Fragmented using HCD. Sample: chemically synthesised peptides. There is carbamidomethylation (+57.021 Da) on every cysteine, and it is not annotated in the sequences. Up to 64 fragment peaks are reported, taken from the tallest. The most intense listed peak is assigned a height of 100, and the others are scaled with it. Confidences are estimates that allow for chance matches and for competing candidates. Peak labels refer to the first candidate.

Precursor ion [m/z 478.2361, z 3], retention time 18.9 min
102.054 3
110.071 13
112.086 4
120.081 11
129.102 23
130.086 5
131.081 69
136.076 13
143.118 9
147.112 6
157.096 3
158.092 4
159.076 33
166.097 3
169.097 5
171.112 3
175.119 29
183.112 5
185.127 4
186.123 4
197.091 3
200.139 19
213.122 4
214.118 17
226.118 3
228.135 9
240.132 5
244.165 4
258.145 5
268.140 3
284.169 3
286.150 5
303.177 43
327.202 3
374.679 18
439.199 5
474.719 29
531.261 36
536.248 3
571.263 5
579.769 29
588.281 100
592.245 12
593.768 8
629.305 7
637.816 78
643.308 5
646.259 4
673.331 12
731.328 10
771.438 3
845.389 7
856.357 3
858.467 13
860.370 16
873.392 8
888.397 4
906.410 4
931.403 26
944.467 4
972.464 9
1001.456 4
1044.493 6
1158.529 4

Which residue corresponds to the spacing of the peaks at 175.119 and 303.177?
They sit 128.058 apart, and that matches glutamine (Q) (residue mass 128.059).

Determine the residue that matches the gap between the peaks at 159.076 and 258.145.
The gap is 99.069, which matches valine (V), residue mass 99.068.

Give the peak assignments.
- y9²⁺, 588.281
- y10²⁺, 637.816
- a2, 131.081
- y2, 303.177
- y8²⁺, 531.261
- b2, 159.076
- y9-NH3²⁺, 579.769
- y1, 175.119
- y7²⁺, 474.719
- y7-NH3, 931.403
- internal NL-CO, 200.139
- y5²⁺, 374.679
- internal VN, 214.118
- y6-NH3, 860.370
- y11²⁺, 673.331
- y4, 592.245
- y5-NH3, 731.328
- internal NL, 228.135
- internal AV-CO, 143.118
- y10-NH3²⁺, 629.305
- y8-NH3, 1044.493
- b3-H2O, 240.132
- y2-NH3, 286.150
- b3, 258.145
- y6²⁺, 439.199
- internal LA, 185.127
- y1-NH3, 158.092
- immonium R-NH3, 112.086
- y9-NH3, 1158.529
- internal VN-CO, 186.123
- internal AV, 171.112
- internal VNL, 327.202
- immonium E, 102.054

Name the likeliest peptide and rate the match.
1. SAVNLAERCEQR - firm, 99%

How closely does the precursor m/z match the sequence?
The calculated m/z is 478.2369, so the error is -1.7 ppm.